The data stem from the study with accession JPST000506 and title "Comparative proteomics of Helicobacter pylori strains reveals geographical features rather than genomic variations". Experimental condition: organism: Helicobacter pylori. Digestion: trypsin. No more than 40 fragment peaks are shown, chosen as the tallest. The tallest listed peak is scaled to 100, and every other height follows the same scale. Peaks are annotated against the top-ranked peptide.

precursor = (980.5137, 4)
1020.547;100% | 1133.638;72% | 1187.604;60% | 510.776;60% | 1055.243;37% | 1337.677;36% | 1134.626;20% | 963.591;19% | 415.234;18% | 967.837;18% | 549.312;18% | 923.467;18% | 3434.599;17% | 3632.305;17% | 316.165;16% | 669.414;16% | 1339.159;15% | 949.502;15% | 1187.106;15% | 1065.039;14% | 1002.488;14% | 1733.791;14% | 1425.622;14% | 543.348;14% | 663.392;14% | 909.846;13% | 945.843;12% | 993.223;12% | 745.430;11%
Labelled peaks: 1020.547: b11; 1133.638: b12; 1187.604: b34 3+; 510.776: b11 2+; 415.234: int. PFAV; 549.312: b6; 923.467: y16 2+; 316.165: int. PFA; 949.502: b10; 1187.106: y21 2+; 1065.039: y19 2+; 543.348: y5; 745.430: b8-H2O
Top candidate: GLGHAILTGEALIGNEPFAVILADDLC(+57.02)ISHDYPSVLK
Estimated confidence: very likely
Formula: C177H280N44O54S
Precursor error: +0.5 ppm
Share of listed intensity explained: 60%
Cleavages seen: 9 of 36
Precursor neutral mass: 3918.026 Da
Order not shown by the fragments: G1-I6, L7-E10, I13-E16, P17-F18, A19-I21, L22-Y32, P33-S34, V35-K37